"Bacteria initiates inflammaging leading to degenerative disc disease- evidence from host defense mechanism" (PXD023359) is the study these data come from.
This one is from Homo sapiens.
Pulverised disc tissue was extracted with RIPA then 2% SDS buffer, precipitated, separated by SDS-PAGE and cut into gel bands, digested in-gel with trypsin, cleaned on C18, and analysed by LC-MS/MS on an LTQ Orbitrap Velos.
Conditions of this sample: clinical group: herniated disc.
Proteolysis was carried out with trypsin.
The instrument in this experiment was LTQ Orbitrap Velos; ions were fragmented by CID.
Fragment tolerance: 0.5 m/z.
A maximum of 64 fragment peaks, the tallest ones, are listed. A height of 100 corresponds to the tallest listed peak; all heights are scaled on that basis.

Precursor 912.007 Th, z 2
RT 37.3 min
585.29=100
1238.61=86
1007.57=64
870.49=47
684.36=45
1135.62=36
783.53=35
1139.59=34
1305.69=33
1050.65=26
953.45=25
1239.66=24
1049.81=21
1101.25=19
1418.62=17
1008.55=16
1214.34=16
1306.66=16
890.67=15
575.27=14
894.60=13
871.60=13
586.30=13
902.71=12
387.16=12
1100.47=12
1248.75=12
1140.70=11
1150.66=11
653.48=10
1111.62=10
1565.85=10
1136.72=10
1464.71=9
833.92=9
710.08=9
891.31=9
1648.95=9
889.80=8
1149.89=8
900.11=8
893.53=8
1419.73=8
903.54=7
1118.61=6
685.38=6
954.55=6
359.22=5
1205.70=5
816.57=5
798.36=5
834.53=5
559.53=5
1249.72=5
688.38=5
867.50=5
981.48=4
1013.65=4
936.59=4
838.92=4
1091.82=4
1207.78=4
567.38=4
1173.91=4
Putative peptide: (cam)-VTFLGLQHWVPELAR
Reliability: high
Close rivals: -
Mods: carbamidomethylation on the N-terminus | Molecular formula: C86H131N23O21 | Stretches of unproven order: P11-E12, L13-R15
Annotated peaks: 359.22 [y3], 387.16 [b3-H2O], 567.38 [y5-H2O], 575.27 [b5], 585.29 [y5], 586.30 [y5 M+1], 653.48 [y11^2+], 684.36 [y6], 685.38 [y6 M+1], 688.38 [b6], 710.08 [y12^2+], 783.53 [y13^2+], 798.36 [b7-H2O], 816.57 [b7], 833.92 [y14^2+], 870.49 [y7], 871.60 [y7 M+1], 902.71 [precursor-H2O^2+], 936.59 [b8-NH3], 953.45 [b8], 954.55 [b8 M+1], 1007.57 [y8], 1008.55 [y8 M+1], 1118.61 [y9-NH3], 1135.62 [y9], 1136.72 [y9 M+1], 1139.59 [b9], 1140.70 [b9 M+1], 1238.61 [b10], 1239.66 [b10 M+1], 1248.75 [y10], 1249.72 [y10 M+1], 1305.69 [y11], 1306.66 [y11 M+1], 1418.62 [y12], 1419.73 [y12 M+1], 1464.71 [b12], 1565.85 [y13], 1648.95 [b14 or y14-H2O]